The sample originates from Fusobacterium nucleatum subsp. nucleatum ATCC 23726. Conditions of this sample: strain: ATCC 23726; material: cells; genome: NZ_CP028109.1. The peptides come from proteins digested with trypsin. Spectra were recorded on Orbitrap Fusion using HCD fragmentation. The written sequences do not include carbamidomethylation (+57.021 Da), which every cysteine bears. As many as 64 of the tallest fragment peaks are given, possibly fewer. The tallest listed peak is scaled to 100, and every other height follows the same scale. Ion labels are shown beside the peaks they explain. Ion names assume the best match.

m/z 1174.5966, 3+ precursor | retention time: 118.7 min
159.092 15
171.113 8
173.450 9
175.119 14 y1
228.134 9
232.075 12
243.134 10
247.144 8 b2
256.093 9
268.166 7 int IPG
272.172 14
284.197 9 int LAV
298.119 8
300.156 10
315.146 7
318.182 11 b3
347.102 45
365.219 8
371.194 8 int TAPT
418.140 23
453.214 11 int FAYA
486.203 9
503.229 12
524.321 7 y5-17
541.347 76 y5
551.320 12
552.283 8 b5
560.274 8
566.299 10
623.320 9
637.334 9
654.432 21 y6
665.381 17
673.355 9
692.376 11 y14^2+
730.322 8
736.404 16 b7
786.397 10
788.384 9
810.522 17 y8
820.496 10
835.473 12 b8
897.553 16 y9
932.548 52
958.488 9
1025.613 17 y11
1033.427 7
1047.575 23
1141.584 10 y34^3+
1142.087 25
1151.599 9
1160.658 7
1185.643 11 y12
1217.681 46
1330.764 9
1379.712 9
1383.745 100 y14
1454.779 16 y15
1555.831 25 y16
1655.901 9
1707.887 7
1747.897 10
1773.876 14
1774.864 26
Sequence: VFAYALAVSEENASMGQVVTAPTCGASGVIPGVLR
Assignment confidence: 0.90
Other candidates: -
Modifications: only the fixed ones | Share of listed intensity explained: 43% | Bond coverage: 16 of 34 | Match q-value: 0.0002 | From protein: L-serine ammonia-lyase (sdaA, D5RCJ4) | Organism: Fusobacterium nucleatum | Order not fixed by the main ion series: Y4-A5, L6-A7, S9-V19, P22-T23, G25-A26, G28-V29, P31-L34